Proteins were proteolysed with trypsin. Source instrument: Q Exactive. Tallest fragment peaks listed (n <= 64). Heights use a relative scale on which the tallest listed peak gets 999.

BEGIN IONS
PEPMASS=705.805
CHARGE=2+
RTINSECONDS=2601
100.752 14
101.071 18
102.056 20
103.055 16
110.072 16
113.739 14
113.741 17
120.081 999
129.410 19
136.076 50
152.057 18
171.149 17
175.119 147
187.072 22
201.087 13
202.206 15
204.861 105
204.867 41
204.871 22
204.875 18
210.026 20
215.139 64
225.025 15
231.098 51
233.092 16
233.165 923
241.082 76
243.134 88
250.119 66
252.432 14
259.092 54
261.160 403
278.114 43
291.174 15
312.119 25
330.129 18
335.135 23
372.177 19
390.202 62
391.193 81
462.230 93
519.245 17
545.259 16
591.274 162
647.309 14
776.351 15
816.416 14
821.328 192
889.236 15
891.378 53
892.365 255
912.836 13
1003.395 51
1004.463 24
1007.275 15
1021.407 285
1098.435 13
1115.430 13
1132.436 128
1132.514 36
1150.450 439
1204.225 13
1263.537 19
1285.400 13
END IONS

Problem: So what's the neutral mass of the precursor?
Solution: 1409.595 Da, where the mass equals 2 times (m/z − 1.00728).

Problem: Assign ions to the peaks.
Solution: imm F (120.081), a2 (233.165), y10 (1150.450), b2 (261.160), y9 (1021.407), y8 (892.365), y7 (821.328), y5 (591.274), y1 (175.119), y10-H2O (1132.436), y4 (462.230), LE internal (243.134), y3 (391.193), EE-H2O internal (241.082), LE-CO internal (215.139), b3 (390.202), EE internal (259.092), EE-CO internal (231.098), y9-H2O (1003.395), EEA-H2O internal (312.119), AD internal (187.072), imm E (102.056), y11 (1263.537), LEE internal (372.177), EEA internal (330.129), b4 (519.245), EA internal (201.087)

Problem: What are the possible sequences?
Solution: FLEEADDEASER (prob. 99%)

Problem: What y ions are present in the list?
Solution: y1, y3, y4, y5, y7, y8, y9, y10 and y11.